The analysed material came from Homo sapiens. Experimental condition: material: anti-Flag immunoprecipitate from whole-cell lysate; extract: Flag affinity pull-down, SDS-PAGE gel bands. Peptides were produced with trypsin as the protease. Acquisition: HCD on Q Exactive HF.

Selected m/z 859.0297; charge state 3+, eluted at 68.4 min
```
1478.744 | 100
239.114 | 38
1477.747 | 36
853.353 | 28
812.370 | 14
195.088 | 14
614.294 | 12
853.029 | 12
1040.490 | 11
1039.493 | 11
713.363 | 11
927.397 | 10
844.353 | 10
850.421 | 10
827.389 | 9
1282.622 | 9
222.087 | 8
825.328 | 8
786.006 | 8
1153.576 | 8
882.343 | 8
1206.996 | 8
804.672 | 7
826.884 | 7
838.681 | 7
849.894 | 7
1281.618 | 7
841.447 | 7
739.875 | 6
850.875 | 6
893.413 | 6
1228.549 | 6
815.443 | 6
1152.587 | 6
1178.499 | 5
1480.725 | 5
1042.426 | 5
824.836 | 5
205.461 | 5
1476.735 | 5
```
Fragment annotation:
y6	812.370
y7 +D	927.397
y23^3	804.672
p-H2O^3	853.029
p-NH3^3	853.353
Candidate: YGSGSGQQSVTGVTSVDDSNSYWR with a calcium ion in place of two protons (+37.947 Da); the site is not settled, probability 0.40; none of these, probability 0.60
Precursor neutral mass: 2574.067 Da